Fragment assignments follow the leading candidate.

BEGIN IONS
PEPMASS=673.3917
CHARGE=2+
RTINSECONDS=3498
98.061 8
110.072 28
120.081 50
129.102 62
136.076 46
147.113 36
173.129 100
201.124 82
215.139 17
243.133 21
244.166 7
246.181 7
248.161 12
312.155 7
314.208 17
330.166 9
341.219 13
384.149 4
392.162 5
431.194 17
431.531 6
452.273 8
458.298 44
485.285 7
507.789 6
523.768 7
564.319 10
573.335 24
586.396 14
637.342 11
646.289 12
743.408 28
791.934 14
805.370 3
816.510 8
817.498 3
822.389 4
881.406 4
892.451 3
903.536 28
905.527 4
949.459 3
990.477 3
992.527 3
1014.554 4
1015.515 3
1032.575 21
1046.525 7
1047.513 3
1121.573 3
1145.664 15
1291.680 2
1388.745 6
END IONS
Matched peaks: 147.113 (y1) | 248.161 (y2) | 458.298 (y4) | 586.396 (y5) | 816.510 (y7) | 903.536 (y8) | 452.273 (y8++) | 1032.575 (y9) | 1145.664 (y10) | 573.335 (y10++) | 201.124 (b2) | 314.208 (b3) | 129.102 (y1-H2O) | 507.789 (y9-H2O++) | 173.129 (a2) | 215.139 (internal-LT) | 243.133 (internal-LE) | 312.155 (internal-LES-H2O) | 330.166 (internal-LES)
Proposed peptide: SILESMVKPLTK [99%]
Elemental formula: C60H108N14O18S | Backbone bonds with an ion: 8 of 11 | From protein: Zinc finger protein 462 (Znf462, B1AWL2) | Precursor neutral mass: 1344.769 Da

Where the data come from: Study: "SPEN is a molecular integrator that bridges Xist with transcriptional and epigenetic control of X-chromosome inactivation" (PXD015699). Material from Mus musculus was analysed. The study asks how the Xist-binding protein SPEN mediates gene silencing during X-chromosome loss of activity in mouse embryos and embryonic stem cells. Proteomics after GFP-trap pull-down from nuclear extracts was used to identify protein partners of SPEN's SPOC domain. Conditions of this sample: material: nuclear extract; extract: GFP-trap immunoprecipitate. Digestion was done with trypsin. Peptides were fragmented with HCD and the spectra were recorded on Q Exactive HF-X.